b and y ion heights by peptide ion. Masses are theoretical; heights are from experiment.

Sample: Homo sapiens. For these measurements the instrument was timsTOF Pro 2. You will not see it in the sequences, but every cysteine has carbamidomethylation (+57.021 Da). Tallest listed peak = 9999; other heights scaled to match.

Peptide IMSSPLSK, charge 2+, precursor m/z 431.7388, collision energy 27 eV
234.145; 1594 "y2",
245.132; 1412 "b2",
347.229; 3188 "y3",
444.282; 9999 "y4",
516.249; 1504 "b5",
531.314; 1389 "y5",
618.346; 5922 "y6",
749.386; 4919 "y7"

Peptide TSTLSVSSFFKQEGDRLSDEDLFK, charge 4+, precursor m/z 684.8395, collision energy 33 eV
290.135; 5414 "b3",
294.181; 6054 "y2",
407.265; 4953 "y3",
490.251; 4587 "b5",
561.793; 7524 "y9 2+",
589.319; 4863 "b6",
593.311; 2751 "b11 2+",
647.817; 6327 "y11 2+",
651.335; 7797 "y5",
750.372; 9999 "b14 2+",
776.368; 7338 "y13 2+",
840.415; 9174 "y14 2+",
853.394; 4677 "y7",
913.950; 6879 "y15 2+",
987.484; 7704 "y16 2+",
1031.000; 6879 "y17 2+",
1074.516; 8529 "y18 2+",
1124.050; 8715 "y19 2+",
1167.566; 8529 "y20 2+",
1224.108; 6327 "y21 2+"

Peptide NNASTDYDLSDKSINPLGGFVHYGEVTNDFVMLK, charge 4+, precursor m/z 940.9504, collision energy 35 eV
229.093; 5170 "b2",
300.130; 7143 "b3",
387.162; 5307 "b4",
391.237; 4353 "y3",
603.237; 3264 "b6",
637.374; 2856 "y5",
662.786; 1904 "b12 2+",
706.302; 8500 "b13 2+",
708.347; 3198 "y12 2+",
766.300; 4013 "b7",
819.866; 3742 "b15 2+",
866.444; 2176 "y7",
868.392; 3945 "b16 2+",
881.327; 3061 "b8",
899.945; 8027 "y15 2+",
924.934; 4558 "b17 2+",
928.456; 5507 "y16 2+",
956.967; 9457 "y17 2+",
967.492; 1020 "y8",
994.411; 4558 "b9",
1013.509; 3606 "y18 2+",
1062.035; 9999 "y19 2+",
1066.560; 1565 "y9",
1119.057; 6122 "y20 2+",
1173.553; 5444 "b22 2+",
1175.599; 4421 "y21 2+",
1219.115; 3606 "y22 2+",
1415.688; 1904 "y12"

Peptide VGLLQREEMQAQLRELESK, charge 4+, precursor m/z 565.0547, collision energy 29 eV
234.145; 4929 "y2",
270.181; 4213 "b3",
363.187; 4284 "y3",
437.753; 4072 "y7 2+",
476.271; 7426 "y4",
501.783; 714 "y8 2+",
511.324; 4714 "b5",
537.301; 4785 "y9 2+",
601.330; 9999 "y10 2+",
605.314; 2856 "y5",
628.327; 2856 "b11 2+",
666.851; 5356 "y11 2+",
692.356; 7714 "b12 2+",
731.372; 5073 "y12 2+",
761.415; 6713 "y6",
795.893; 7997 "y13 2+",
873.944; 3713 "y14 2+",
874.499; 4714 "y7",
891.470; 3000 "b15 2+",
925.510; 2214 "b8",
937.973; 5073 "y15 2+",
994.515; 5000 "y16 2+",
1002.558; 4143 "y8",
1056.551; 1929 "b9",
1073.595; 2214 "y9",
1184.609; 5497 "b10",
1201.654; 1999 "y10"

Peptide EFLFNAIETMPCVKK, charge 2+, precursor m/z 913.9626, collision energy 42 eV
277.118; 4355 "b2",
390.202; 4541 "b3",
534.307; 1411 "y4",
537.271; 1227 "b4",
631.360; 9999 "y5",
651.314; 8651 "b5",
722.351; 6132 "b6",
762.400; 2514 "y6",
835.435; 3005 "b7",
863.448; 3066 "y7",
964.477; 5829 "b8",
992.490; 6381 "y8",
1065.525; 2208 "b9",
1105.574; 2025 "y9",
1176.612; 1104 "y10",
1196.566; 3005 "b10",
1290.654; 1595 "y11",
1437.723; 1104 "y12"

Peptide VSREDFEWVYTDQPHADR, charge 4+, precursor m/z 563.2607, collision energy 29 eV
298.151; 3169 "y5 2+",
343.209; 3735 "b3",
361.183; 3020 "y3",
362.180; 2340 "y6 2+",
419.694; 3020 "y7 2+",
470.218; 3471 "y8 2+",
472.251; 2566 "b4",
498.242; 4453 "y4",
551.749; 9999 "y9 2+",
574.772; 4829 "b9 2+",
587.278; 5244 "b5",
595.295; 5888 "y5",
601.283; 1584 "y10 2+",
656.304; 2037 "b10 2+",
694.323; 1622 "y11 2+",
723.353; 3584 "y6",
734.347; 7245 "b6",
764.341; 1961 "b12 2+",
838.380; 2905 "y7",
863.389; 9433 "b7",
939.428; 5810 "y8",
945.426; 340 "b15 2+",
954.413; 830 "y15 2+",
1049.469; 2605 "b8",
1102.491; 2529 "y9",
1201.560; 2414 "y10"

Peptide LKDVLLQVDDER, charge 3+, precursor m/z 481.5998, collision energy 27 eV
304.162; 6425 "y2",
357.213; 1047 "b3",
419.188; 4692 "y3",
456.282; 5234 "b4",
534.215; 5234 "y4",
569.366; 2274 "b5",
633.284; 9999 "y5",
682.450; 2455 "b6",
761.342; 3466 "y6",
810.508; 1047 "b7",
874.427; 2346 "y7",
987.511; 2021 "y8",
1086.579; 1263 "y9"

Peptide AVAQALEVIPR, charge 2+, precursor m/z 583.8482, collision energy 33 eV
484.324; 9999 "y4",
613.367; 3728 "y5",
726.451; 4152 "y6",
797.488; 8559 "y7",
925.547; 5336 "y8",
996.584; 1949 "y9"

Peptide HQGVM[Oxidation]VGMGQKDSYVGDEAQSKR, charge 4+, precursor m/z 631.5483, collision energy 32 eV
266.125; 2856 "b2",
285.129; 3381 "b5 2+",
323.146; 2333 "b3",
390.246; 7192 "y3",
422.215; 4094 "b4",
445.720; 9999 "y8 2+",
495.254; 3476 "y9 2+",
518.305; 5288 "y4",
569.250; 5048 "b5",
585.281; 4570 "b11 2+",
589.342; 4189 "y5",
620.302; 3618 "y11 2+",
642.795; 4047 "b12 2+",
668.318; 2666 "b6",
677.815; 3047 "y12 2+",
686.311; 4428 "b13 2+",
718.384; 2380 "y6",
725.340; 3667 "b7",
741.863; 4094 "y13 2+",
767.842; 5239 "b14 2+",
833.411; 4951 "y7",
834.403; 3808 "y15 2+",
856.380; 3142 "b8",
890.433; 7475 "y8",
928.434; 3713 "y17 2+",
977.968; 3523 "y18 2+",
989.501; 2237 "y9",
1003.441; 3952 "b19 2+",
1041.460; 2715 "b10",
1051.486; 2524 "y19 2+",
1152.564; 904 "y10",
1239.596; 571 "y11",
1354.623; 1999 "y12"

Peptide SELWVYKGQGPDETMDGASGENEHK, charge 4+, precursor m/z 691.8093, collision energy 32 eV
217.082; 3230 "b2",
357.164; 6103 "y6 2+",
400.680; 3127 "y7 2+",
436.199; 6923 "y8 2+",
516.245; 9999 "b4",
522.223; 5590 "y10 2+",
527.257; 3281 "y4",
615.314; 4409 "b5",
638.267; 7792 "y12 2+",
656.300; 2563 "y5",
713.321; 4255 "y6",
745.352; 3845 "b13 2+",
760.302; 4409 "y14 2+",
800.353; 6972 "y7",
808.828; 7128 "y15 2+",
837.339; 1999 "y16 2+",
871.390; 2614 "y8",
928.412; 3178 "y9",
929.879; 2204 "y18 2+",
963.493; 2358 "b8",
993.927; 4306 "y19 2+",
1026.454; 2666 "b19 2+",
1043.439; 3999 "y10",
1075.458; 4204 "y20 2+",
1124.992; 4511 "y21 2+",
1174.479; 1743 "y11",
1404.570; 1846 "y13"

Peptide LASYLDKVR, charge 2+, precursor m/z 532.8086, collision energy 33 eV
272.160; 1278 "b3",
274.187; 1448 "y2",
402.282; 3305 "y3",
435.224; 341 "b4",
517.309; 9999 "y4",
630.393; 4958 "y5",
663.335; 1073 "b6",
793.457; 2402 "y6",
880.489; 7172 "y7",
890.498; 153 "b8",
951.526; 2334 "y8"